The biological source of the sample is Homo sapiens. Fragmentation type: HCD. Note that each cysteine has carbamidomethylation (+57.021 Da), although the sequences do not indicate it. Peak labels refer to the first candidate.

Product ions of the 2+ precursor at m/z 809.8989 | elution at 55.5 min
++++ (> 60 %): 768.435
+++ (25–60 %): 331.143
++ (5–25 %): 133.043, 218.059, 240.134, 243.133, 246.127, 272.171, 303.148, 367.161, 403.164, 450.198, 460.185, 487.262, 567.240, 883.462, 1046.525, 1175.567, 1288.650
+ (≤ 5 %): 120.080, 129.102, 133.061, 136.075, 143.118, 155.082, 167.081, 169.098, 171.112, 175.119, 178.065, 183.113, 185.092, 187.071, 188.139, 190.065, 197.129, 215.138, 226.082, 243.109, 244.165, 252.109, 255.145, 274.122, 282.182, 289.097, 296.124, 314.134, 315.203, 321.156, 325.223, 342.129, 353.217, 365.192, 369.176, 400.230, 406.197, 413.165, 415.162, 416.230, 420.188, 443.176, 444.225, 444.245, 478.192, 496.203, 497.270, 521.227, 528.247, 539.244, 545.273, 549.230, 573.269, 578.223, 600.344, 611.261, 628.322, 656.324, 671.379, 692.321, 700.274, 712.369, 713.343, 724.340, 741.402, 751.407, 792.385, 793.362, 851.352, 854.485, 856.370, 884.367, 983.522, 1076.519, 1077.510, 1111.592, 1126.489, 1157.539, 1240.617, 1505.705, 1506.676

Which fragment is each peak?
- 768.435: y(7)
- 331.143: b(3)
- 1175.567: y(10)
- 1046.525: y(9)
- 883.462: y(8)
- 133.043: Imm-C(cam)
- 1288.650: y(11)
- 246.127: int(CL-CO)
- 487.262: y(4)
- 218.059: int(GC)
- 272.171: y(2)
- 460.185: int(GCLE)
- 243.133: int(LE)
- 303.148: a(3)
- 403.164: int(CLE)
- 274.122: int(CL)
- 255.145: y(2)-NH3
- 1505.705: y(13)
- 600.344: y(5)
- 400.230: y(3)
- 171.112: b(2)
- 751.407: y(7)-NH3
- 136.075: Imm-Y
- 416.230: a(4)
- 406.197: int(LEY)
- 671.379: y(6)
- 175.119: y(1)
- 444.225: b(4)
- 215.138: int(LE-CO)
- 282.182: int(PAL)
- 521.227: int(LEYD)
- 545.273: a(5)
- 851.352: b(7)
- 573.269: b(5)
- 169.098: int(PA)
- 497.270: int(PALSQ)
- 190.065: int(GC-CO)
- 143.118: a(2)

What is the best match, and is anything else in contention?
IGCLEYDPALSQPR
Reliability: 99%

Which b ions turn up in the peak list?
b2, b3, b4, b5 and b7.

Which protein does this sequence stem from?
Serine/threonine-protein phosphatase 4 regulatory subunit 3A (PPP4R3A, Q6IN85), residues 221 to 234.

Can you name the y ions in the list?
y1, y2, y3, y4, y5, y6, y7, y8, y9, y10, y11 and y13.